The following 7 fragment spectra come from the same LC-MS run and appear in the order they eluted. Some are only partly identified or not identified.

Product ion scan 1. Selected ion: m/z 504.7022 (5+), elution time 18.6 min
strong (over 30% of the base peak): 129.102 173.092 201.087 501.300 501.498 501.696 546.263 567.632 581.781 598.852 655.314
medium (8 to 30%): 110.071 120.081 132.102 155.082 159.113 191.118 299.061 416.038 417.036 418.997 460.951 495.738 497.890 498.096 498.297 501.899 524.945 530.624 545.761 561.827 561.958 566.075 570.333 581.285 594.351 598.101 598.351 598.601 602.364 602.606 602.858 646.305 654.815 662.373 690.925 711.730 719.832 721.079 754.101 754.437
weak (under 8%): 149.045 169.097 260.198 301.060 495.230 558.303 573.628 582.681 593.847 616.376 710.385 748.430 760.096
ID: KTEERKAKPAPSKTQARPVGVKI, low
Peak annotations: y1 at 132.102, y2 at 260.198, y13+++ at 460.951, p-NH3^5 at 501.300, p-NH3^5 isotope at 501.498, p-NH3^5 2nd isotope at 501.696, p-NH3^5 3rd isotope at 501.899, b10++ at 570.333, b12++ at 662.373, y13++ at 690.925, b20+++ at 721.079, b21+++ at 754.101, b21+++ isotope at 754.437

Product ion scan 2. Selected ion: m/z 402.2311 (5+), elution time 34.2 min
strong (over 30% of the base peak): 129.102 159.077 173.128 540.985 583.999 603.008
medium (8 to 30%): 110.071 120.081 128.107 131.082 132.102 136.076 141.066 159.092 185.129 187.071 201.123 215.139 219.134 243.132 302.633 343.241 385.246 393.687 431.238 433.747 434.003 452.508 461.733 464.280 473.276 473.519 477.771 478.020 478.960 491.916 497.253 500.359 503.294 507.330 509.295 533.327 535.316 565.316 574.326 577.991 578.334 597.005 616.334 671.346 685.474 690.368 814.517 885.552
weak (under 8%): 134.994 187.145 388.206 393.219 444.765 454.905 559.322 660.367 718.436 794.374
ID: VTGEWGRAHKAEGKVRLL, very high
Formula: C89H147N29O24 | Theoretical neutral mass: 2006.1174 Da | Intensity explained: 49% | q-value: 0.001
Peak annotations: immonium H at 110.071, int(TG-CO) at 131.082, y1 at 132.102, int(TG-H2O) at 141.066, int(TG) at 159.077, immonium W at 159.092, a2 at 173.128, int(GE) at 187.071, b2 at 201.123, y6++ at 343.241, y13+++ at 478.960, y4 at 500.359, y9++ at 507.330, y14+++ at 540.985, y15+++ at 583.999, y16+++ at 603.008, y6 at 685.474, y7 at 814.517, y8 at 885.552

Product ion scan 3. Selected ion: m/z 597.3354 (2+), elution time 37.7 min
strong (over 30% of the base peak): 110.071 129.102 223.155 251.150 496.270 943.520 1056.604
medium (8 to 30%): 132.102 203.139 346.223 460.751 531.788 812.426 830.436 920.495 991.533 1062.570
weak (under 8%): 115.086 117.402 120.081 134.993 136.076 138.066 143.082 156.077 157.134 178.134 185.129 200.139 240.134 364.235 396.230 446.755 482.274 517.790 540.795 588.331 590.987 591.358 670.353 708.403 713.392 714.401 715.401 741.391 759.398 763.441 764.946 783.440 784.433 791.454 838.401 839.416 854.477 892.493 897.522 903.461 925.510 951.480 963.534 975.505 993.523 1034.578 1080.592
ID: HLIAREAEAAI, very high
Formula: C52H88N16O16 | Theoretical neutral mass: 1192.6564 Da | Intensity explained: 80% | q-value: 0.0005
Peak annotations: immonium H at 110.071, int(AA-CO) at 115.086, y1 at 132.102, int(AA) at 143.082, y2-H2O at 185.129, y2 at 203.139, a2 at 223.155, b2 at 251.150, b3-H2O at 346.223, b3 at 364.235, b7++ at 396.230, b8++ at 460.751, b9++ at 496.270, b10++ at 531.788, p-H2O++ at 588.331, y7-H2O at 741.391, y7 at 759.398, b7 at 791.454, y8-H2O at 812.426, y8 at 830.436, b8-NH3 at 903.461, b8 at 920.495, y9-H2O at 925.510, y9 at 943.520, a9 at 963.534, b9 at 991.533, a10 at 1034.578, y10 at 1056.604, b10 at 1062.570

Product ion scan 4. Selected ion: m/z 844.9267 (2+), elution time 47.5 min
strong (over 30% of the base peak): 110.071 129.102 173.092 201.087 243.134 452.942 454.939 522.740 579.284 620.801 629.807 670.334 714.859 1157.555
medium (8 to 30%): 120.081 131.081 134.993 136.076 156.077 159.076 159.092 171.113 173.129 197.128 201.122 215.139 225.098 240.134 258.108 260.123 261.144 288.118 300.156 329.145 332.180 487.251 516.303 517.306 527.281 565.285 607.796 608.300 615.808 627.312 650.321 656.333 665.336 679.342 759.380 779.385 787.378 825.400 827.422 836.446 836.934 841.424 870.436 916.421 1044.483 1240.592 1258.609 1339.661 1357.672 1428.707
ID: SAEKAYHEQLTVAEI, very high
Formula: C74H117N19O26 | Theoretical neutral mass: 1687.8417 Da | Intensity explained: 65% | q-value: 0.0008
Peak annotations: immonium H at 110.071, a2 at 131.081, immonium Y at 136.076, b2 at 159.076, int(VA) at 171.113, int(AE-CO) at 173.092, int(TV-CO) at 173.129, int(LT-H2O) at 197.128, int(AE) at 201.087, int(TV) at 201.122, int(LT) at 215.139, y2-H2O at 243.134, int(EQ) at 258.108, a3 at 260.123, y2 at 261.144, b3 at 288.118, int(VAE) at 300.156, y3 at 332.180, b5 at 487.251, b9++ at 522.740, b10++ at 579.284, b11-H2O++ at 620.801, b11++ at 629.807, b6 at 650.321, b12-H2O++ at 670.334, b12++ at 679.342, b13++ at 714.859, a7 at 759.380, b14++ at 779.385, b7 at 787.378, b8 at 916.421, b9 at 1044.483, b10 at 1157.555, b11-H2O at 1240.592, b11 at 1258.609, b12-H2O at 1339.661, b12 at 1357.672, b13 at 1428.707

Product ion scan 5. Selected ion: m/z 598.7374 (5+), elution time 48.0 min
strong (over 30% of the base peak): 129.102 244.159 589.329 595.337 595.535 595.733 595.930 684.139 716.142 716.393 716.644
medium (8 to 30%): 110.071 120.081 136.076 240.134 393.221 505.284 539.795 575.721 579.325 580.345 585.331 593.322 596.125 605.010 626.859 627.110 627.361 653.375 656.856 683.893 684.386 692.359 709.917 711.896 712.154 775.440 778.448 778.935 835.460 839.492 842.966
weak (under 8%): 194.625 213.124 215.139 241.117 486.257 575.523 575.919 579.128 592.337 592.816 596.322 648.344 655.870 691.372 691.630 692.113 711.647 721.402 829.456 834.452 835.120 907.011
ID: KELDYERIHKKMLKPAFIFDGRRV, high
Formula: C137H221N39O34S | Theoretical neutral mass: 2988.6484 Da | Intensity explained: 52% | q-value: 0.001
Peak annotations: immonium H at 110.071, immonium F at 120.081, immonium Y at 136.076, b2-H2O at 240.134, b2-NH3 at 241.117, y4++ at 244.159, y10+++ at 393.221, b4 at 486.257, y8++ at 505.284, y10++ at 589.329, p-NH3^5 at 595.337, p-NH3^5 isotope at 595.535, p-NH3^5 2nd isotope at 595.733, p-NH3^5 3rd isotope at 595.930, b14+++ at 605.010, b10-NH3++ at 648.344, y11++ at 653.375, b10++ at 656.856, y12++ at 709.917, b11-H2O++ at 711.896, y13++ at 775.440, b13-NH3++ at 834.452, b20+++ at 835.120, b20+++ isotope at 835.460, y14++ at 839.492, b13++ at 842.966, b14++ at 907.011

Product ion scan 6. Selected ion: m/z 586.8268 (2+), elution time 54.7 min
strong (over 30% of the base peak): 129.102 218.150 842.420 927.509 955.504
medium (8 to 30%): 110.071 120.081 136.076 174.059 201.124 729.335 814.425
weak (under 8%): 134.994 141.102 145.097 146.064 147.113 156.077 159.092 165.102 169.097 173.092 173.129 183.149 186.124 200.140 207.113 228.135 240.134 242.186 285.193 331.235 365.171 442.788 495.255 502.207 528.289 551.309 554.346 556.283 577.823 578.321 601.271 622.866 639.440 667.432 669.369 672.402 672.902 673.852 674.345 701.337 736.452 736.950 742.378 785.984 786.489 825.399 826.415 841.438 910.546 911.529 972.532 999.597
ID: [+42.0106]-MDGRVQLIKA, very high
Formula: C50H89N15O15S | Theoretical neutral mass: 1171.6383 Da | Intensity explained: 52% | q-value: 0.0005
Peak annotations: a1 at 146.064, b1 at 174.059, y2-H2O at 200.140, y2-NH3 at 201.124, y2 at 218.150, int(VQ) at 228.135, int(IK) at 242.186, y3 at 331.235, b6++ at 365.171, y8++ at 442.788, b4 at 502.207, p-H2O++ at 577.823, p-H2O++ isotope at 578.321, b5 at 601.271, a6 at 701.337, b6 at 729.335, a7 at 814.425, b7-NH3 at 825.399, b7 at 842.420, a8 at 927.509, b8 at 955.504, y9 at 999.597

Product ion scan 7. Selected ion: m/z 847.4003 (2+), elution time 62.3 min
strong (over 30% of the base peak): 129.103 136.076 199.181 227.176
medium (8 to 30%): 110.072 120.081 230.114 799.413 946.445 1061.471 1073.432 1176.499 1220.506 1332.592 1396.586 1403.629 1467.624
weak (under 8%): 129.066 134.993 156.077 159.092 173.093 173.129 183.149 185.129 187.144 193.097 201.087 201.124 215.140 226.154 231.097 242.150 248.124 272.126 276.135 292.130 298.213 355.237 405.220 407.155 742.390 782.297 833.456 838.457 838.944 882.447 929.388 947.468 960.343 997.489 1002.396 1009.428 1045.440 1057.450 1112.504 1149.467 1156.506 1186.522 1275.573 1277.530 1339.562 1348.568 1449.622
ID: LIAGYDDM[+15.9949]GPHIFQT, very high
Formula: C76H112N18O24S | Theoretical neutral mass: 1692.7818 Da | Intensity explained: 70% | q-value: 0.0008
Peak annotations: immonium H at 110.072, immonium F at 120.081, int(AG) at 129.066, immonium Y at 136.076, int(IA) at 185.129, a2 at 199.181, b2 at 227.176, y2-H2O at 230.114, y2-NH3 at 231.097, int(IAG) at 242.150, y2 at 248.124, int(FQ) at 276.135, int(AGY) at 292.130, b3 at 298.213, b4 at 355.237, int(AGYD) at 407.155, y6 at 742.390, y7 at 799.413, y8-CH4SO at 882.447, y8 at 946.445, y9 at 1061.471, y10-CH4SO at 1112.504, y10 at 1176.499, b11 at 1186.522, y11-CH4SO at 1275.573, y12-CH4SO at 1332.592, y11 at 1339.562, y12 at 1396.586, y13-CH4SO at 1403.629, y13-H2O at 1449.622, y13 at 1467.624

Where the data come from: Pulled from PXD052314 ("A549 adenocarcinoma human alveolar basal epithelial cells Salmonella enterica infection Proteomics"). The study covers Escherichia coli and Homo sapiens. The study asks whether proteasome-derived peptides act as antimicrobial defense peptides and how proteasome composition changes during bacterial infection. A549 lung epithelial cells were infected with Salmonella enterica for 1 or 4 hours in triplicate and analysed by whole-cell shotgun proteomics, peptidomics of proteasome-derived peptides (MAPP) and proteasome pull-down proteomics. The sample: strain: A549; material: cells. Data were acquired on peptides that had not been treated with a protease. Tandem mass spectra were obtained on Orbitrap Exploris 480 by means of HCD fragmentation.